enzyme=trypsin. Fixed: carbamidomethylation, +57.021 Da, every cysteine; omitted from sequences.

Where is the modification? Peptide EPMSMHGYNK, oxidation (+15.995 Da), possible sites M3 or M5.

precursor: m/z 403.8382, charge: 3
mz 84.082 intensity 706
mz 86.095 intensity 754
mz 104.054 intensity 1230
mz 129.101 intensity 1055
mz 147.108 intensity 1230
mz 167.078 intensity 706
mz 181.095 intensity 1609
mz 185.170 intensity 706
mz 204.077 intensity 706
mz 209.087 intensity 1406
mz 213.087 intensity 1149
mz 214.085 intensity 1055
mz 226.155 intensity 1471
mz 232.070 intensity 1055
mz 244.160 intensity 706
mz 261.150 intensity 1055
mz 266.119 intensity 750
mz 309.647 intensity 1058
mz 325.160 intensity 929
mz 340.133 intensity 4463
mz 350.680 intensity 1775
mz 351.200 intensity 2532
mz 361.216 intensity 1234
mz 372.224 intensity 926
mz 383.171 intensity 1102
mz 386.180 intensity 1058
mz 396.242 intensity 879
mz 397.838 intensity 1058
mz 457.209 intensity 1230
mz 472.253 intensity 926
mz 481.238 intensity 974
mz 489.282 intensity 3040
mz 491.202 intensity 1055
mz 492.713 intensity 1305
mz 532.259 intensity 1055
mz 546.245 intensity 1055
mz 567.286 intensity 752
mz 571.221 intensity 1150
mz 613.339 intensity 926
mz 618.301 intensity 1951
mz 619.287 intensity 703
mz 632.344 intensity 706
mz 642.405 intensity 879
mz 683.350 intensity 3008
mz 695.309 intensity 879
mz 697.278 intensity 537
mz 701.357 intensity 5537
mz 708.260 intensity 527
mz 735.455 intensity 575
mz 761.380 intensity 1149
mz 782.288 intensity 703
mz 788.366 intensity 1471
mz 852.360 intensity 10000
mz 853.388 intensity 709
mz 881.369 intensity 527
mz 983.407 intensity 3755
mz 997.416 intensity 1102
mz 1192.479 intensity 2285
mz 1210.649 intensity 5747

For y6^2 at 383.171 and y7 at 852.360, M5 gives a match and placement on M3 gives none. site: M5 | peptide: EPMSM[+15.9949]HGYNK.

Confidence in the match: very strong
Ions assigned: {"imm(M)": 104.054, "y1-H2O": 129.101, "y5^2": 309.647, "b3-H2O": 340.133, "y6^2": 383.171, "precursor-H2O^3": 397.838, "y4": 481.238, "y5": 618.301, "y7-CH4SO": 788.366, "y7": 852.360, "y8": 983.407}